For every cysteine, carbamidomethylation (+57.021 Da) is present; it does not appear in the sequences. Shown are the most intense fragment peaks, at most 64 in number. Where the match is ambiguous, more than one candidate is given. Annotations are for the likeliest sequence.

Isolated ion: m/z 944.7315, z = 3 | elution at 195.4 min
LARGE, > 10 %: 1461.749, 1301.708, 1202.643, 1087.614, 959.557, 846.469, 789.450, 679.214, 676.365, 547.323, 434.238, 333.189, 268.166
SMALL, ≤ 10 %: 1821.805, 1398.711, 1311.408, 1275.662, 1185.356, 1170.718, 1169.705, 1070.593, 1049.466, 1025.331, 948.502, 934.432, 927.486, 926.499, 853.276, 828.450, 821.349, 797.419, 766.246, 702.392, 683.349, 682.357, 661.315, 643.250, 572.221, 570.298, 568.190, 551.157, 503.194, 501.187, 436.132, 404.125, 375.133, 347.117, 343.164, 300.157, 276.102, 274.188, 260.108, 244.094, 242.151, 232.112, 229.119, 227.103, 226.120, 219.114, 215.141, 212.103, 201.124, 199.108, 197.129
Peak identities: 333.189: y3 | 434.238: y4 | 547.323: y5 | 676.365: y6 | 789.450: y7 | 846.469: y8 | 959.557: y9 | 1087.614: y10 | 1202.643: y11 | 1301.708: y12 | 1461.749: y13 | 276.102: b2 | 436.132: b3 | 551.157: b4 | 679.214: b5 | 766.246: b6 | 853.276: b7 | 1025.331: b9 | 1185.356: b10 | 828.450: y8-18 | 1070.593: y10-17 | 212.103: b2-64 | 197.129: internal LT-18 | 215.141: internal LT | 232.112: internal CV-28 | 242.151: internal QL | 244.094: internal DQ | 260.108: internal CV | 300.157: internal GLE | 343.164: internal VDQ | 347.117: internal CW | 375.133: internal CVD | 404.125: internal QCD | 503.194: internal CVDQ
Leading candidate: M(+15.99)QCDQSSGDCWCVDQLGLELTGTR
How sure: 0.99
Formula: C112H178N34O44S4
Error: +3.8 ppm
Share of listed intensity explained: 72%
Backbone bonds with an ion: 19 of 23
Precursor neutral mass: 2831.173 Da
Residues whose order the peaks leave open: M1-Q2, G8-D9, G22-R24

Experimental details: The sample comes from Homo sapiens. Sample conditions: material: cell line; strain: CAOV3. Proteins were subjected to digestion with trypsin. Dissociation method: HCD.